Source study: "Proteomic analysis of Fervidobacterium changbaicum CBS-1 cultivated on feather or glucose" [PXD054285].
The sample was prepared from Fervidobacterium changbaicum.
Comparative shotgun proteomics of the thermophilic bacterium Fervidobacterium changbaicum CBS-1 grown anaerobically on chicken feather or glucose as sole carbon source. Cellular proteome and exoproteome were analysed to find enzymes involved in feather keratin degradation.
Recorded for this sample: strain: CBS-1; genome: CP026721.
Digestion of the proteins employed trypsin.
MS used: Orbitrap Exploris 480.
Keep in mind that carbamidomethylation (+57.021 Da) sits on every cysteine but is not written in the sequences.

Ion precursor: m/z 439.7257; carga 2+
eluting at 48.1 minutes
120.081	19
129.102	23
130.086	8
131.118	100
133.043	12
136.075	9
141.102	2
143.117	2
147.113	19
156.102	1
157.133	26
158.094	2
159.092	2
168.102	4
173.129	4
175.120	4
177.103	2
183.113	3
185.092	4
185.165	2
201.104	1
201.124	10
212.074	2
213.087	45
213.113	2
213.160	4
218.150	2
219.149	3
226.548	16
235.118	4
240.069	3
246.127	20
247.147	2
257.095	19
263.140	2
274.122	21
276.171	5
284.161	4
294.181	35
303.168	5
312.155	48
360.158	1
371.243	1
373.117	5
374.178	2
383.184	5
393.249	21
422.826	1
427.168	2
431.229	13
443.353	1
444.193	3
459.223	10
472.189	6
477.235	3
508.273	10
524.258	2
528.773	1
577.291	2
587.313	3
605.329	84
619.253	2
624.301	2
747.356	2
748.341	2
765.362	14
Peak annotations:
605.329: y(5)
312.155: internal PDV
294.181: y(2)
129.102: y(1)-H2O
393.249: y(3)
274.122: b(2)
246.127: a(2)
147.113: y(1)
120.081: imm F
765.362: y(6)
133.043: imm C(cam)
459.223: internal PDVF
508.273: y(4)
130.086: y(1)-NH3
472.189: internal CPDV
383.184: y(6)^2
373.117: internal CPD
303.168: y(5)^2
276.171: y(2)-H2O
587.313: y(5)-H2O
374.178: y(6)-H2O^2
747.356: y(6)-H2O
Top hit: LCPDVFK
Confidence in the match: very high, 99%
Close rivals: none in contention
Modified residues: only the fixed ones; Formula: C40H63N9O11S; Precursor error: +0.1 ppm; Bonds covered: 6 of 6; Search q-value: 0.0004; From protein: Ferredoxin (CBS1_07995, A0ABX5QT23); Residues: 19-25; Protein's organism: Fervidobacterium changbaicum